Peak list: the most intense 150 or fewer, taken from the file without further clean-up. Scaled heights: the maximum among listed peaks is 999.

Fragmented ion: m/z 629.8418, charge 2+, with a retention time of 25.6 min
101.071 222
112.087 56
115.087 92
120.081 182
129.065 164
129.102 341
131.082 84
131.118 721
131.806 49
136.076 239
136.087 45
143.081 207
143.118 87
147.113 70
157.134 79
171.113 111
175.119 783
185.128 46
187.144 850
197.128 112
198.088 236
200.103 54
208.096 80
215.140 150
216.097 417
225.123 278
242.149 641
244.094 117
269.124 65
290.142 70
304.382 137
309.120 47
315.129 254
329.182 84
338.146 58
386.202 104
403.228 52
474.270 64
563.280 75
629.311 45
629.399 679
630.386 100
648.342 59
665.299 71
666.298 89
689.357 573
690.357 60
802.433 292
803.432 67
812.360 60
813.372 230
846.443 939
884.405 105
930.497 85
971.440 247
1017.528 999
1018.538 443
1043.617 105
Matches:
* LQSQISQALDR [99%]
Molecular formula: C52H91N17O19
Precursor mass error: +1.1 ppm
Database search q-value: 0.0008
Fragment assignments: y1 = 175.119, y2 = 290.142, y3 = 403.228, y4 = 474.270, y6 = 689.357, y7 = 802.433, y8 = 930.497, y9 = 1017.528, b2 = 242.149, b3 = 329.182, y3-NH3 = 386.202, b2-NH3 = 225.123, Q immonium = 101.071, R-NH3 immonium = 112.087, y6 isotope = 690.357, y7 isotope = 803.432, y9 isotope = 1018.538

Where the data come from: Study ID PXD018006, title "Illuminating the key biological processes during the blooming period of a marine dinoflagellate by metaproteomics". Species of origin: Prorocentrum donghaiense. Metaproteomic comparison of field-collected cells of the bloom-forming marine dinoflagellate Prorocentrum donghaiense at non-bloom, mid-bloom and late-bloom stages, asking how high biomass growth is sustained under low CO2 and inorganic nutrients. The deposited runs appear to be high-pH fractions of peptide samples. Experimental condition: material: cells (field phytoplankton); setting: coastal sea, dinoflagellate bloom area; extract: tryptic peptides, high-pH reversed-phase fraction. The digesting enzyme was trypsin. The spectra come from Q Exactive HF, and fragmentation was by HCD.